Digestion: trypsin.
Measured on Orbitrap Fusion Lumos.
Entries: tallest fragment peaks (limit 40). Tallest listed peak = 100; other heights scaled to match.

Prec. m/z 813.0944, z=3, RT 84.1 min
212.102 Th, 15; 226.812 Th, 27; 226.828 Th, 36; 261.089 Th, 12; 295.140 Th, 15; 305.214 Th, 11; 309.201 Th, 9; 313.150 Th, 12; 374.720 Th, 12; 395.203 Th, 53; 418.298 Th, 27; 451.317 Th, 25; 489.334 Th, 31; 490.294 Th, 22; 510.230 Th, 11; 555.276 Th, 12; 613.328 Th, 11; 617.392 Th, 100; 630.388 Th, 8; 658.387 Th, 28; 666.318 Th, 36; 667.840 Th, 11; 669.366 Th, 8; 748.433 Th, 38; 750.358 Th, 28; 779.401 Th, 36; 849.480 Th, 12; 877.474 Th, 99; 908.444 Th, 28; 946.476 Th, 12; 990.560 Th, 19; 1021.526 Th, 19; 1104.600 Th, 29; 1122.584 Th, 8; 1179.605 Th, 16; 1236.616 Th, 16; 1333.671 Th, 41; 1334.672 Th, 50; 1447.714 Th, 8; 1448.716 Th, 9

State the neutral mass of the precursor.
From (m/z − 1.00728) × 3 we get 2436.261 Da.

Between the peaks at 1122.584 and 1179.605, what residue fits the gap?
Difference 57.021, in line with glycine (G) (residue mass 57.021).

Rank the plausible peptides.
1. (+304.21)-LAQMEINPGGTLELGVDYGR, 99%

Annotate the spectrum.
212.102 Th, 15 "internal NP"; 226.812 Th, 27 "?"; 226.828 Th, 36 "?"; 261.089 Th, 12 "internal ME"; 295.140 Th, 15 "?"; 305.214 Th, 11 "intact tag"; 309.201 Th, 9 "?"; 313.150 Th, 12 "internal PGGT"; 374.720 Th, 12 "?"; 395.203 Th, 53 "y3+"; 418.298 Th, 27 "b1+"; 451.317 Th, 25 "?"; 489.334 Th, 31 "b2+"; 490.294 Th, 22 "?"; 510.230 Th, 11 "y4+"; 555.276 Th, 12 "internal PGGTLE"; 613.328 Th, 11 "?"; 617.392 Th, 100 "b3+"; 630.388 Th, 8 "?"; 658.387 Th, 28 "?"; 666.318 Th, 36 "y6+"; 667.840 Th, 11 "?"; 669.366 Th, 8 "?"; 748.433 Th, 38 "b4+"; 750.358 Th, 28 "?"; 779.401 Th, 36 "y7+"; 849.480 Th, 12 "a5+"; 877.474 Th, 99 "b5+"; 908.444 Th, 28 "y8+"; 946.476 Th, 12 "?"; 990.560 Th, 19 "b6+"; 1021.526 Th, 19 "y9+"; 1104.600 Th, 29 "b7+"; 1122.584 Th, 8 "y10+"; 1179.605 Th, 16 "y11+"; 1236.616 Th, 16 "y12+"; 1333.671 Th, 41 "y13+"; 1334.672 Th, 50 "y13+ iso1"; 1447.714 Th, 8 "y14+"; 1448.716 Th, 9 "y14+ iso1"

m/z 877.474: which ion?
That peak, m/z 877.474, is b5+: the first 5 residues (LAQME), charge 1+.

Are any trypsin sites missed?
No.

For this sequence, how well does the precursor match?
Calculation gives m/z 813.0954, hence an error of -1.2 ppm.

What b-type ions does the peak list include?
b1, b2, b3, b4, b5, b6 and b7.